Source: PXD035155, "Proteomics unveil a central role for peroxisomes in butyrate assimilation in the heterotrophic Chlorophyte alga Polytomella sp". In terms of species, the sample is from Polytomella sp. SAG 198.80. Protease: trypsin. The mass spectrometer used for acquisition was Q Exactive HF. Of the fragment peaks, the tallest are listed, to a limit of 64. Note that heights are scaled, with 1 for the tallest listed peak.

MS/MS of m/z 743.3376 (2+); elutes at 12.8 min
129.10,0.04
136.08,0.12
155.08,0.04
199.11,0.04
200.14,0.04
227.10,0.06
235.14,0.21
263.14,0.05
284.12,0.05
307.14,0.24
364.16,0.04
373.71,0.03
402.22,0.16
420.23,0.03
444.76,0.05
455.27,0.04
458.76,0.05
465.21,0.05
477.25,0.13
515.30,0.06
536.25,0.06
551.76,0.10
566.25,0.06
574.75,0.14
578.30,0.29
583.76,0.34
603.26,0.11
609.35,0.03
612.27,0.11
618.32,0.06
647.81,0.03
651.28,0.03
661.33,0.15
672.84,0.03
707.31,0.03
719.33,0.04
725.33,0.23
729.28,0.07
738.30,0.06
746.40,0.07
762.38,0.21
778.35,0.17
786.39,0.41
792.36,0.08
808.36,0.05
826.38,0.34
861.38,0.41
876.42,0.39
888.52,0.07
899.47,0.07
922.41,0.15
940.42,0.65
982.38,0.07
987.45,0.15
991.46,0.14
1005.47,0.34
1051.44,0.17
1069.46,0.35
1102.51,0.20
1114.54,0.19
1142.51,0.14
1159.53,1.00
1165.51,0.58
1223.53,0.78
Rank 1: VYGPENTM(ox)TGIC(cam)K, secure, 99%
Backbone bonds with an ion: 10 of 12 | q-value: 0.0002 | Residues the ladder does not order: V1-Y2, C12-K13
Peaks accounted for: [(1159.53, "y11-CH4SO"), (1223.53, "y11"), (940.42, "y8"), (876.42, "y8-CH4SO"), (1069.46, "y9"), (826.38, "y7"), (1005.47, "y9-CH4SO"), (583.76, "y10 2+"), (578.30, "y5"), (307.14, "y2"), (725.33, "y6"), (762.38, "y7-CH4SO"), (235.14, "a2"), (402.22, "y3-H2O"), (922.41, "y8-H2O"), (661.33, "y6-CH4SO"), (574.75, "y10-H2O 2+"), (477.25, "y4"), (136.08, "Y immonium"), (612.27, "y11 2+"), (551.76, "y10-CH4SO 2+"), (227.10, "int(PE)"), (284.12, "int(GPE)"), (263.14, "b2"), (129.10, "y1-H2O"), (199.11, "int(PE-CO)"), (155.08, "int(GP)"), (420.23, "y3")]